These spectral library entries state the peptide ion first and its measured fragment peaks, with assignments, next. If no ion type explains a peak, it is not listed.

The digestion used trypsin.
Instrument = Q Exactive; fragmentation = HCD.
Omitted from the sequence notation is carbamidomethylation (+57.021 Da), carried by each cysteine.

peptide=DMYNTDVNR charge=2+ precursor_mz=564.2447
88.0400 / 6 "a1"
104.0530 / 4 "imm M"
112.0872 / 6 "imm R-NH3"
136.0756 / 100 "imm Y"
158.0922 / 13 "y1-NH3"
175.1185 / 56 "y1"
219.0793 / 60 "a2"
247.0745 / 25 "b2"
289.1619 / 6 "y2"
388.2292 / 25 "y3"
503.2545 / 10 "y4"
604.3033 / 15 "y5"
701.3204 / 12 "y6-NH3"
718.3463 / 36 "y6"
864.3835 / 4 "y7-NH3"
881.4100 / 22 "y7"
Probability: 0.99

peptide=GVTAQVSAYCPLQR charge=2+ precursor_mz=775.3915
129.1024 / 17 "a2"
136.0756 / 5 "imm Y"
145.0972 / 8 "int. TA-CO"
155.0804 / 4 "int. TA-H2O"
157.0972 / 9 "b2"
173.0921 / 11 "int. TA"
175.1191 / 18 "y1"
183.1116 / 5 "int. VT-H2O"
200.1031 / 11 "int. AQ"
200.1394 / 6 "int. QV-CO"
201.1228 / 3 "int. VT"
214.1540 / 3 "int. LQ-CO"
228.1327 / 4 "int. QV"
240.1341 / 23 "b3-H2O"
242.1479 / 3 "int. LQ"
258.1448 / 19 "b3"
283.1388 / 3 "int. TAQ-H2O"
299.1699 / 3 "int. AQV"
301.1515 / 15 "int. TAQ"
301.1858 / 3 "a4"
303.1754 / 5 "y2"
311.1711 / 27 "b4-H2O"
329.1812 / 10 "b4"
339.2014 / 6 "int. PLQ"
400.2168 / 4 "int. VTAQ"
439.2310 / 10 "b5-H2O"
440.2130 / 4 "b5-NH3"
457.2397 / 10 "b5"
496.2881 / 7 "y4-NH3"
513.3143 / 31 "y4"
538.2991 / 7 "b6-H2O"
556.3115 / 6 "b6"
673.3441 / 25 "y5"
836.4086 / 31 "y6"
907.4469 / 24 "y7"
994.4764 / 100 "y8"
1093.5457 / 44 "y9"
1204.5685 / 4 "y10-NH3"
1221.6031 / 21 "y10"
Probability: 0.99

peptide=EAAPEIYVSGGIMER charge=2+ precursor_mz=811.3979
136.0759 / 29 "imm Y"
169.0965 / 5 "int. AP"
173.0920 / 17 "a2"
175.1189 / 28 "y1"
183.0764 / 12 "b2-H2O"
199.1074 / 23 "int. PE-CO"
201.0872 / 20 "b2"
227.1024 / 90 "int. PE"
228.1329 / 9 "int. GGI"
235.1440 / 9 "int. YV-CO"
244.1295 / 13 "a3"
261.0898 / 11 "int. ME"
263.1413 / 5 "int. YV"
272.1240 / 30 "b3"
298.1391 / 20 "int. APE"
304.1631 / 4 "y2"
340.1867 / 43 "int. PEI"
411.2223 / 4 "int. APEI"
480.2075 / 17 "b5-H2O"
503.2460 / 17 "int. PEIY"
593.2883 / 4 "b6-H2O"
662.3262 / 32 "y6"
675.8399 / 13 "y12 2+"
749.3605 / 84 "y7"
848.4274 / 60 "y8"
1011.4914 / 100 "y9"
1124.5728 / 39 "y10"
1253.6162 / 14 "y11"
1350.6692 / 35 "y12"
Probability: 0.99

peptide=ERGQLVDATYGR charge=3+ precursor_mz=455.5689
72.0814 / 100 "imm V"
74.0605 / 10 "imm T"
84.0448 / 14 "imm E-H2O"
86.0969 / 86 "imm L/I"
101.0715 / 3 "imm Q"
102.0552 / 7 "a1"
136.0755 / 27 "imm Y"
158.0923 / 3 "y1-NH3"
175.1185 / 29 "y1"
342.1879 / 2 "int. RGQ"
395.2033 / 7 "y3"
471.2339 / 10 "b4"
496.2501 / 5 "y4"
567.2877 / 7 "y5"
682.3080 / 9 "y6"
Probability: 0.99

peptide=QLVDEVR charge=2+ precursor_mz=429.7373
72.0814 / 54 "imm V"
84.0447 / 9 "imm E-H2O"
86.0969 / 100 "imm L/I"
88.0396 / 7 "imm D"
101.0712 / 11 "a1"
102.0552 / 4 "imm E"
112.0867 / 2 "imm R-NH3"
158.0919 / 4 "y1-NH3"
175.1188 / 23 "y1"
185.1650 / 10 "int. LV-CO"
213.1591 / 5 "int. LV"
214.1543 / 8 "a2"
224.1393 / 6 "b2-H2O"
274.1873 / 12 "y2"
403.2271 / 6 "y3"
420.7308 / 10 "precursor-H2O 2+"
518.2546 / 10 "y4"
617.3270 / 6 "y5"
Probability: 0.99

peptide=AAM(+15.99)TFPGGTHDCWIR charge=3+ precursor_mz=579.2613
120.0810 / 33 "imm F"
133.0431 / 39 "imm C(cam)"
143.0816 / 14 "b2"
159.0915 / 37 "imm W"
175.1190 / 40 "y1"
226.1182 / 11 "b3-CH4SO"
288.2030 / 27 "y2"
290.1152 / 9 "b3"
443.7011 / 9 "y6 2+"
551.2469 / 17 "y9 2+"
590.7665 / 10 "y10-H2O 2+"
599.7750 / 100 "y10 2+"
634.3105 / 19 "y4"
673.3012 / 13 "y11 2+"
749.3371 / 14 "b8"
886.4003 / 15 "y6"
1101.4938 / 14 "y9"
1198.5428 / 20 "y10"
Probability: 0.99